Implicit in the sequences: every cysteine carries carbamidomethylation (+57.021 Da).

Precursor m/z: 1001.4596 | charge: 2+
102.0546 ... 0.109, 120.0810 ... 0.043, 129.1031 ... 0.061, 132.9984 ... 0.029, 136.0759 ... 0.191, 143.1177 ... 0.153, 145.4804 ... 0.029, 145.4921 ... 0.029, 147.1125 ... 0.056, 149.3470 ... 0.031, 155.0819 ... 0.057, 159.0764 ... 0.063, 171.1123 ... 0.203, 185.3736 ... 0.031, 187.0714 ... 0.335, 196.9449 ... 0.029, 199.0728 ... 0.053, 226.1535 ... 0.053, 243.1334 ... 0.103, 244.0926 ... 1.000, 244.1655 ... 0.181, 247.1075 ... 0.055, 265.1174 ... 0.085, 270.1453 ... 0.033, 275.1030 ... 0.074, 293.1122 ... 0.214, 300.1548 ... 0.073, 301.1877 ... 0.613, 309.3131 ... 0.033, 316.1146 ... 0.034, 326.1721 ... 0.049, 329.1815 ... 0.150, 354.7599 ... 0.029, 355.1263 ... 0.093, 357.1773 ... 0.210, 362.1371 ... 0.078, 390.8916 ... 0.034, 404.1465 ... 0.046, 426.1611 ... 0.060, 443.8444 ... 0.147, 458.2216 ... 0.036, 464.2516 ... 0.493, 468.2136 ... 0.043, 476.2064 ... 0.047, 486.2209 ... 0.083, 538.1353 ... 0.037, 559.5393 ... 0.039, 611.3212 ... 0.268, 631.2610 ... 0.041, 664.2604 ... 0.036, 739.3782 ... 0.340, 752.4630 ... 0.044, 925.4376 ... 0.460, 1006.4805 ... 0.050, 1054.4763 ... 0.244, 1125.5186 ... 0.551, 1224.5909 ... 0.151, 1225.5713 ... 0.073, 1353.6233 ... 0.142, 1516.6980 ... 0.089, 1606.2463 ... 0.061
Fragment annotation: 102.05 [Imm-E], 120.08 [Imm-F], 129.10 [y1-18], 136.08 [Imm-Y], 143.12 [internal GL-28], 147.11 [y1], 155.08 [internal GP], 159.08 [a2], 171.11 [internal GL], 187.07 [b2], 226.15 [y2-18], 243.13 [internal LE], 244.09 [b3], 244.17 [y2], 265.12 [internal EY-28], 275.10 [internal EY-18], 293.11 [internal EY], 300.15 [internal GLE], 301.19 [y3], 316.11 [internal EGE], 329.18 [a4], 357.18 [b4], 458.22 [a5], 464.25 [y4], 468.21 [b5-18], 486.22 [b5], 611.32 [y5], 739.38 [y7], 925.44 [y9], 1054.48 [y10], 1125.52 [y11], 1224.59 [y12], 1353.62 [y13], 1516.70 [y14]
Rank 1: DAGLEYEVAEGEGAFYGPK
Certainty: 0.99
Modified residues: none | Molecular formula: C90H128N20O32 | Calculated monoisotopic mass: 2000.9004 Da | Matched intensity: 84% | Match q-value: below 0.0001 | Protein match: Threonine--tRNA ligase (thrS, A0A0B7GZ01) | Neutral mass: 2000.905 Da

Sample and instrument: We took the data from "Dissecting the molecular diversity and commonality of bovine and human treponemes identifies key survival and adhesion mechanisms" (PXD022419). Conditions of this sample: material: cell pellet. Enzyme used for proteolysis: trypsin. Instrument = Q Exactive.